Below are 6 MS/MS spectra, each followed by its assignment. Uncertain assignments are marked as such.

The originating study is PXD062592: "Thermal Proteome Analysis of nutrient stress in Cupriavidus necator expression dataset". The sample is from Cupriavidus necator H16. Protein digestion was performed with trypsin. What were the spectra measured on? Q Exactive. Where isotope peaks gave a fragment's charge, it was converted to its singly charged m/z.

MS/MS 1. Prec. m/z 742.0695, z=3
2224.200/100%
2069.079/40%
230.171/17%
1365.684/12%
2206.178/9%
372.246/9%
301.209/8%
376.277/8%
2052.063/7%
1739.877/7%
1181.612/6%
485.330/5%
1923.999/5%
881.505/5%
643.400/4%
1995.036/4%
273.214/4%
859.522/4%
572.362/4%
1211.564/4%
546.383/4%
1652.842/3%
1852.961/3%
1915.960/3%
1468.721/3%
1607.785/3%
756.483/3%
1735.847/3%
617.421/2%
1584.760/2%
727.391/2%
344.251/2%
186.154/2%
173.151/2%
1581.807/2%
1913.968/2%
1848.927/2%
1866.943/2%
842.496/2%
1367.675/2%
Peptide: [TMT6plex]-AAISALTGENADQNAGIK[TMT6plex] with a sodium ion in place of a proton (+21.982 Da); the site is not settled [90%]
Organism: Cupriavidus necator
Fragment ions: 376.277 y1+; 546.383 y3+; 617.421 y4+; 859.522 y6+; 1181.612 y9+; 1367.675 y11+; 1468.721 y12+; 1581.807 y13+; 1652.842 y14+; 1739.877 y15+; 1852.961 y16+; 1923.999 y17+; 301.209 b1+; 372.246 b2+; 485.330 b3+; 572.362 b4+; 643.400 b5+; 756.483 b6+; 1365.684 b12+; 1607.785 b14+; 1735.847 b16+; 1848.927 b17+; 842.496 y6-NH3+; 273.214 a1+; 344.251 a2+; 2224.200 precursor+; 230.171 intact tag

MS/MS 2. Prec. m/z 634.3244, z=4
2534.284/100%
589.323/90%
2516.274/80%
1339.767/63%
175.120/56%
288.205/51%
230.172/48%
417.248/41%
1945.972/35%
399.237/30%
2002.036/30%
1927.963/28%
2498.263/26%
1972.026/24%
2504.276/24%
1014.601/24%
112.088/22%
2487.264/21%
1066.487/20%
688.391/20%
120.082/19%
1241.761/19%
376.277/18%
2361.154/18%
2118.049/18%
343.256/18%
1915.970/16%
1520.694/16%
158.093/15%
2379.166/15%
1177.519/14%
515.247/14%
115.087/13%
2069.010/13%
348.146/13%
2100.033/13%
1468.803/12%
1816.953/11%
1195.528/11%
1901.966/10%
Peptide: none found

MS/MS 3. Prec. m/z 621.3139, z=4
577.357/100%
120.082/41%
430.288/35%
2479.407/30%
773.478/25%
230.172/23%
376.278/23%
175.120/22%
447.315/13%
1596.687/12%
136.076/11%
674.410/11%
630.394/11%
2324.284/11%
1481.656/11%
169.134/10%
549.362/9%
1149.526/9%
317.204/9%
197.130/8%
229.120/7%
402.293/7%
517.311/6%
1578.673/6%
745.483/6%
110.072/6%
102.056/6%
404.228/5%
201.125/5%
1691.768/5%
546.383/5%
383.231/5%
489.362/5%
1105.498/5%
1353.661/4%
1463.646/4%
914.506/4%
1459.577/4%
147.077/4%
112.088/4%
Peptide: [TMT6plex]-SLFPVIDAAGDEPSADLLTQR, carrying a calcium ion in place of two protons (+37.947 Da) at an undetermined site [45%]; or [TMT6plex]-SIFPVIDAAGDEPSADLLTQR with a calcium ion in place of two protons (+37.947 Da); the site is not settled [45%]
Fragment ions, assuming the first: 175.120 y1+; 404.228 y3+; 517.311 y4+; 630.394 y5+; 1481.656 y14+; 1596.687 y15+; 317.204 b1+; 430.288 b2+; 577.357 b3+; 674.410 b4+; 773.478 b5+; 1353.661 b11+; 1463.646 y14-H2O+; 1578.673 y15-H2O+; 1691.768 y16-H2O+; 402.293 a2+; 549.362 a3+; 745.483 a5+; 169.134 int. PV-CO; 197.130 int. PV; 201.125 int. ID-CO; 229.120 int. ID; 102.056 immonium E; 112.088 immonium R-NH3; 120.082 immonium F; 230.172 intact tag

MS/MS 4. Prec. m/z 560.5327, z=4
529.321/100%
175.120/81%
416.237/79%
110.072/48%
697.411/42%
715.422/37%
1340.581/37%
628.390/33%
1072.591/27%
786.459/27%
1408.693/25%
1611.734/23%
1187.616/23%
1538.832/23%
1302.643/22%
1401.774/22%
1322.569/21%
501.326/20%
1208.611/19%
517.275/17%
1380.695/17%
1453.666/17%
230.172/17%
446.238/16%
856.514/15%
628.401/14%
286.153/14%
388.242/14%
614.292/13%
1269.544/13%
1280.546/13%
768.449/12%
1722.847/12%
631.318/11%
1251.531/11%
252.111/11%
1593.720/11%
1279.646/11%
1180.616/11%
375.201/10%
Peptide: [TMT6plex]-GELVSAIAAEAELSNAAAER with a calcium ion in place of two protons (+37.947 Da) (unlocalised) [90%]
Organism: Cupriavidus necator
Fragment ions: 175.120 y1+; 375.201 y3+; 446.238 y4+; 517.275 y5+; 631.318 y6+; 1269.544 y12+; 1340.581 y13+; 1453.666 y14+; 1611.734 y16+; 416.237 b2+; 529.321 b3+; 628.390 b4+; 715.422 b5+; 786.459 b6+; 1208.611 b10+; 1279.646 b11+; 1408.693 b12+; 1722.847 b15+; 286.153 y2-H2O+; 614.292 y6-NH3+; 1251.531 y12-H2O+; 1322.569 y13-H2O+; 1593.720 y16-H2O+; 697.411 b5-H2O+; 768.449 b6-H2O+; 388.242 a2+; 501.326 a3+; 1180.616 a10+; 1380.695 a12+; 230.172 intact tag

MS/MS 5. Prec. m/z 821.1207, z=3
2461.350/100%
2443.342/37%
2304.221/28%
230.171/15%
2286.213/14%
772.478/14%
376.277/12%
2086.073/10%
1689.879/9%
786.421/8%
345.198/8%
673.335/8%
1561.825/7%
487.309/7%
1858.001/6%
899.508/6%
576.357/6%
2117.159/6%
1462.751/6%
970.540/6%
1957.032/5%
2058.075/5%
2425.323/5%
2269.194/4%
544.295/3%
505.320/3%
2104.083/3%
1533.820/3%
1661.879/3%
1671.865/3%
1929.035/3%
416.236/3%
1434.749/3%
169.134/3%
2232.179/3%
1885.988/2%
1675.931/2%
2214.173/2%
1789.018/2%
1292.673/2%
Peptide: no confident match

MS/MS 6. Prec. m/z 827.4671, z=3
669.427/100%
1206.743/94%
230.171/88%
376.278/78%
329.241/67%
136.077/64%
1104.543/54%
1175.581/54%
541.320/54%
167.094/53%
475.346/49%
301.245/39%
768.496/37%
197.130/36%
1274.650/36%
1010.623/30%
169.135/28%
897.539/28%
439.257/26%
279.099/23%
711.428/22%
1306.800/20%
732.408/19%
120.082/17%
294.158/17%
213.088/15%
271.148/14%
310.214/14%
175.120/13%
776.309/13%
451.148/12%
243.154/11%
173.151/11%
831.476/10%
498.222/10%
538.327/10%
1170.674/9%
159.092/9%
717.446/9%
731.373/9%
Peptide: [TMT6plex]-VPDIGDYDAVPVIEVH[Carbamidomethyl]VK[TMT6plex] [90%]
Mods: a TMT 6/10/11-plex tag on the N-terminus, carbamidomethylation on H16 and a TMT 6/10/11-plex tag on K18
Precursor mass error: +2.7 ppm
Bonds covered: 12 of 17
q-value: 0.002
Fragment ions: 376.278 y1+; 475.346 y2+; 669.427 y3+; 768.496 y4+; 897.539 y5+; 1010.623 y6+; 1206.743 y8+; 329.241 b1+; 541.320 b3+; 711.428 b5+; 1104.543 b8+; 1175.581 b9+; 1274.650 b10+; 301.245 a1+; 169.135 int. VP-CO; 197.130 int. VP; 213.088 int. PD; 279.099 int. DY; 294.158 int. VH[Carbamidomethyl]; 310.214 int. PVI; 439.257 int. PVIE; 451.148 int. GDYD; 498.222 int. PDIGD; 538.327 int. PVIEV; 732.408 int. PVIEVH[Carbamidomethyl]; 136.077 immonium Y; 230.171 intact tag